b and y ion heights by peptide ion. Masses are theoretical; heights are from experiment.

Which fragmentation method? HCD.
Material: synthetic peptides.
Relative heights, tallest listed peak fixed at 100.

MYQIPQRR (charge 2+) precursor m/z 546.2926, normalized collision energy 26
175.119 / 52 y1; 278.669 / 4 y4++; 295.111 / 19 b2; 335.211 / 14 y5++; 399.241 / 26 y6++; 423.170 / 100 b3; 480.772 / 14 y7++; 536.254 / 21 b4;
556.331 / 78 y4; 669.415 / 9 y5; 917.466 / 41 b7

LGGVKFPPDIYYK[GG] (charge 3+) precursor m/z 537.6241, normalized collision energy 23
171.113 / 18 b2; 212.613 / 2 y2++; 228.134 / 6 b3; 261.156 / 66 y1; 294.145 / 27 y3++; 327.203 / 5 b4; 350.213 / 20 b7++; 350.687 / 6 y4++;
398.739 / 2 b8++; 424.219 / 100 y2; 455.298 / 6 b5; 456.253 / 34 b9++; 505.253 / 11 y7++; 512.795 / 39 b10++; 578.787 / 3 y8++; 587.282 / 78 y3;
594.327 / 28 b11++; 602.366 / 25 b6; 642.835 / 8 y9++; 675.858 / 9 b12++; 692.369 / 18 y10++; 699.419 / 9 b7; 700.366 / 15 y4; 720.880 / 39 y11++;
749.390 / 86 y12++; 815.393 / 10 y5; 911.499 / 82 b9; 1009.499 / 8 y7; 1024.583 / 59 b10; 1156.567 / 3 y8; 1187.646 / 9 b11

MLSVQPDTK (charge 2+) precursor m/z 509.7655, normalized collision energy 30
147.113 / 2 y1; 245.132 / 23 b2; 248.160 / 18 y2; 332.164 / 7 b3; 363.187 / 2 y3; 444.245 / 1 y8++; 460.240 / 53 y4; 559.291 / 1 b5;
588.299 / 9 y5; 687.367 / 12 y6; 774.399 / 100 y7; 887.483 / 21 y8

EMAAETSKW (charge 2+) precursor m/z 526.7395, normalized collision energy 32
205.097 / 46 y1; 261.090 / 40 b2; 332.127 / 15 b3; 333.192 / 61 y2; 420.224 / 46 y3; 521.272 / 94 y4; 650.314 / 89 y5; 721.352 / 69 y6;
792.389 / 100 y7

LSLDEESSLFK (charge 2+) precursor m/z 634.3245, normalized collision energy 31
147.113 / 13 y1; 201.123 / 49 b2; 294.181 / 12 y2; 407.265 / 6 y3; 429.234 / 6 b4; 494.297 / 7 y4; 534.266 / 6 y9++; 581.329 / 18 y5;
710.372 / 20 y6; 839.415 / 38 y7; 954.441 / 100 y8; 1067.526 / 58 y9; 1154.558 / 57 y10

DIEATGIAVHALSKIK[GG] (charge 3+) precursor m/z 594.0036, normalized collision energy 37
131.081 / 4 y1++; 229.118 / 86 b2; 261.156 / 100 y1; 358.161 / 38 b3; 374.240 / 58 y2; 429.198 / 12 b4; 455.777 / 66 y7++; 502.335 / 22 y3;
505.311 / 14 y8++; 540.830 / 22 y9++; 589.367 / 36 y4; 597.372 / 13 y10++; 625.883 / 29 y11++; 676.406 / 19 y12++; 702.451 / 38 y5; 711.925 / 27 y13++;
773.488 / 65 y6; 776.446 / 25 y14++; 910.547 / 88 y7; 1009.615 / 31 y8; 1080.652 / 27 y9

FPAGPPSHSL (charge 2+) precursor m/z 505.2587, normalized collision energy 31
110.071 / 24 imm. H; 132.102 / 8 y1; 219.134 / 14 y2; 245.128 / 40 b2; 316.166 / 14 b3; 319.169 / 14 y6++; 356.193 / 15 y3; 373.187 / 15 b4;
396.195 / 13 b8++; 431.725 / 89 y9++; 439.711 / 8 b9++; 540.278 / 20 y5; 637.330 / 85 y6; 654.325 / 8 b7; 694.352 / 71 y7; 765.389 / 100 y8;
791.383 / 9 b8; 862.442 / 18 y9

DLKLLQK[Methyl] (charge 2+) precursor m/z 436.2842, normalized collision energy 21
161.128 / 6 y1; 229.118 / 8 b2; 289.187 / 3 y2; 322.229 / 47 y5++; 357.213 / 3 b3; 378.771 / 100 y6++; 402.271 / 13 y3; 470.297 / 7 b4;
515.355 / 36 y4; 583.381 / 3 b5; 643.450 / 26 y5; 711.440 / 3 b6

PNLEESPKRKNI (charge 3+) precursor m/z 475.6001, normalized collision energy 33
132.102 / 2 y1; 212.103 / 44 b2; 246.145 / 3 y2; 325.187 / 8 b3; 374.240 / 4 y3; 378.248 / 18 y6++; 421.764 / 28 y7++; 454.230 / 8 b4;
486.285 / 18 y8++; 530.341 / 9 y4; 550.807 / 60 y9++; 583.272 / 4 b5; 590.328 / 8 b10++; 607.349 / 67 y10++; 647.349 / 17 b11++; 658.436 / 9 y5;
664.370 / 100 y11++; 755.489 / 43 y6; 842.521 / 32 y7; 971.563 / 31 y8; 1100.606 / 29 y9

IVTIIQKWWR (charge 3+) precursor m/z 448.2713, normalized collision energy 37
175.119 / 100 y1; 213.160 / 10 b2; 314.207 / 4 b3; 361.198 / 13 y2; 458.761 / 8 y6++; 547.278 / 30 y3; 565.827 / 5 y8++; 675.373 / 48 y4;
803.431 / 59 y5; 916.515 / 68 y6; 1029.599 / 10 y7; 1130.647 / 7 y8

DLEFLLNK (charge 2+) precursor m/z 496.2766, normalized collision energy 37
147.113 / 17 y1; 229.118 / 50 b2; 261.156 / 100 y2; 358.161 / 13 b3; 374.240 / 51 y3; 487.324 / 23 y4; 505.229 / 2 b4; 634.392 / 23 y5;
763.435 / 19 y6

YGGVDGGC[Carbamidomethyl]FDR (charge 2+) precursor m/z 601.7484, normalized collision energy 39
175.119 / 54 y1; 221.092 / 63 b2; 278.114 / 64 b3; 290.146 / 6 y2; 377.182 / 2 b4; 437.214 / 10 y3; 597.245 / 7 y4; 654.266 / 15 y5;
711.288 / 100 y6; 826.315 / 81 y7; 925.383 / 7 y8; 982.405 / 17 y9; 1039.426 / 35 y10

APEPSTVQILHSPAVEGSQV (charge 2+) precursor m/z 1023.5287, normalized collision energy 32
118.086 / 2 y1; 169.097 / 100 b2; 246.145 / 32 y2; 298.140 / 80 b3; 333.177 / 11 y3; 390.198 / 9 y4; 395.193 / 6 b4; 519.241 / 20 y5;
562.291 / 4 y11++; 583.272 / 9 b6; 587.317 / 5 b11++; 618.309 / 10 y6; 630.833 / 11 b12++; 679.359 / 9 b13++; 682.341 / 11 b7; 714.878 / 16 b14++;
764.412 / 6 b15++; 786.399 / 40 y8; 810.399 / 13 b8; 828.933 / 7 b16++; 857.444 / 8 b17++; 873.431 / 14 y9; 874.963 / 4 y17++; 900.960 / 6 b18++;
923.483 / 14 b9; 964.989 / 3 b19++; 1010.490 / 25 y10; 1036.567 / 14 b10; 1123.574 / 13 y11; 1173.626 / 20 b11; 1236.658 / 6 y12; 1260.658 / 27 b12;
1357.711 / 3 b13; 1364.717 / 9 y13; 1428.748 / 6 b14; 1463.785 / 4 y14; 1527.817 / 9 b15; 1651.865 / 3 y16; 1656.859 / 5 b16; 1713.881 / 3 b17;
1748.918 / 9 y17; 1800.913 / 2 b18